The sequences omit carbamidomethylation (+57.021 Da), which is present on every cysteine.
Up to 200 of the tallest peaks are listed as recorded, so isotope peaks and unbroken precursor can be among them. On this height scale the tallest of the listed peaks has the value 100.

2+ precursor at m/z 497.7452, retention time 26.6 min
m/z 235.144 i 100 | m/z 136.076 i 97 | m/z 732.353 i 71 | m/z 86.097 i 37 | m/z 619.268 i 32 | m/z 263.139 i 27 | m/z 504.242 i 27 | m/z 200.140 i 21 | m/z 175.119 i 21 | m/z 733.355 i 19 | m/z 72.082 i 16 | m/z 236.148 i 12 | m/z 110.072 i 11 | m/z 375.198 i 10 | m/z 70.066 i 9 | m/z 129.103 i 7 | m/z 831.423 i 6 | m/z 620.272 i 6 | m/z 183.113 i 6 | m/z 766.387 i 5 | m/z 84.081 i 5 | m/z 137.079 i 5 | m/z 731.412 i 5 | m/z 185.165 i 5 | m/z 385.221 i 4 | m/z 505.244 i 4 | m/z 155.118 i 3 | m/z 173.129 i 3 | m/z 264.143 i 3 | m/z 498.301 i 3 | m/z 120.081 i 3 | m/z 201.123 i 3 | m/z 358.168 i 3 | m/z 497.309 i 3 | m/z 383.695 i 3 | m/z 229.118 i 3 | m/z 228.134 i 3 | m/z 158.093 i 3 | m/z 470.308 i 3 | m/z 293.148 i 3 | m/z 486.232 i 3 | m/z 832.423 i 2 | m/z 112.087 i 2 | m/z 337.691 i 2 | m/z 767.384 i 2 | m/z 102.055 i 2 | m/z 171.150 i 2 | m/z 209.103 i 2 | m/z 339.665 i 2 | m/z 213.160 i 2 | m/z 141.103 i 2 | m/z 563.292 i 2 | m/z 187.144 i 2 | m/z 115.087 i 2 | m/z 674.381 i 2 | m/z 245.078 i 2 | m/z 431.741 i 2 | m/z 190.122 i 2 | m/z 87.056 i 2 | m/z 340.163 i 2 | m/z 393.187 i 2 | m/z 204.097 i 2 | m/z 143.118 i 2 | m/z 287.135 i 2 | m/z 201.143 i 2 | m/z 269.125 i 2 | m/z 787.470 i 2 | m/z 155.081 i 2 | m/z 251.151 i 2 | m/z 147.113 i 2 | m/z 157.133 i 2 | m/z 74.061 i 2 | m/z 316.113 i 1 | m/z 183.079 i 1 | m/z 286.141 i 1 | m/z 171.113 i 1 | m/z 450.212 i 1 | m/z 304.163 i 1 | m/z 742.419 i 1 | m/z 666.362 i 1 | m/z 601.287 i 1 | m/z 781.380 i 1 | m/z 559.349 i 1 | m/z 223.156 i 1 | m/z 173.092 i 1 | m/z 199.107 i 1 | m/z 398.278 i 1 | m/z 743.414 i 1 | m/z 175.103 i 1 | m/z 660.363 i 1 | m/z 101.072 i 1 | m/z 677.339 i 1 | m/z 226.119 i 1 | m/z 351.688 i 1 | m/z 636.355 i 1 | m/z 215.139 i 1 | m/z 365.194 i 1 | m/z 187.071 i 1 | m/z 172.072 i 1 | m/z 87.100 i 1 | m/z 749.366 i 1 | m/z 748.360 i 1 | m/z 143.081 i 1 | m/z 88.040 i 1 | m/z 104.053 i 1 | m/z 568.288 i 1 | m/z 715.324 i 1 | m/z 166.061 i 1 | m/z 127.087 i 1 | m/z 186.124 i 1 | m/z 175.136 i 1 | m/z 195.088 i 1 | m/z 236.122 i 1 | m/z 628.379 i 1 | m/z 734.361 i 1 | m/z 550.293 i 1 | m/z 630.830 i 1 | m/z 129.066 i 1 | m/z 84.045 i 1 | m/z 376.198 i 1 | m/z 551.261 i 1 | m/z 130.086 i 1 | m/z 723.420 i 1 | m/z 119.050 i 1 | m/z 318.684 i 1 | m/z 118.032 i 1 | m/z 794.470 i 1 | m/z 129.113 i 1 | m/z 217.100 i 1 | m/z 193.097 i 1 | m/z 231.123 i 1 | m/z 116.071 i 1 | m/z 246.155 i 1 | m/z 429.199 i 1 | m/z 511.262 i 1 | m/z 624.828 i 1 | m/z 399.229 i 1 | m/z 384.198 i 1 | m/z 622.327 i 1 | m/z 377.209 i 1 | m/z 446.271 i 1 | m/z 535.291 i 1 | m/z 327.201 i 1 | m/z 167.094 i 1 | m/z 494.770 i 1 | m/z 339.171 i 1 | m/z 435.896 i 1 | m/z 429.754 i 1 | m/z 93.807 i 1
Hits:
1. YVIDEAER: almost certain, 99%
PTMs: none
Theoretical neutral mass: 993.4767 Da
Share of listed intensity explained: 72%
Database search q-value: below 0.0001
Protein match: Bifunctional protein FolD 1 (folD1, Q0RNE2)
Organism: Frankia alni
Fragment matches: 72.08 Imm-V; 84.05 Imm-E-18; 86.10 Imm-L/I; 87.10 Imm-L/I 13C; 88.04 Imm-D; 102.06 Imm-E; 112.09 Imm-R-17; 129.11 Imm-R; 136.08 Imm-Y; 137.08 Imm-Y 13C; 158.09 y1-17; 175.12 y1; 185.17 internal VI-28; 201.12 internal ID-28; 213.16 internal VI; 229.12 internal ID; 235.14 a2; 236.15 a2 13C; 245.08 internal DE; 263.14 b2; 264.14 b2 13C; 287.14 y2-17; 304.16 y2; 316.11 internal DEA; 375.20 y3; 376.20 y3 13C; 429.20 internal IDEA; 486.23 y4-18; 504.24 y4; 505.24 y4 13C; 619.27 y5; 620.27 y5 13C; 715.32 y6-17; 732.35 y6; 733.36 y6 13C; 734.36 y6 13C2; 831.42 y7; 832.42 y7 13C

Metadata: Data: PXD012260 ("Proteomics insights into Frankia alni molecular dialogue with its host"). Taxon: Frankia alni ACN14a. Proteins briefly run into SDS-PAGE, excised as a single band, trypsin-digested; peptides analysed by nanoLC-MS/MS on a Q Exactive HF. Experimental condition: strain: ACN14a. Digest: trypsin.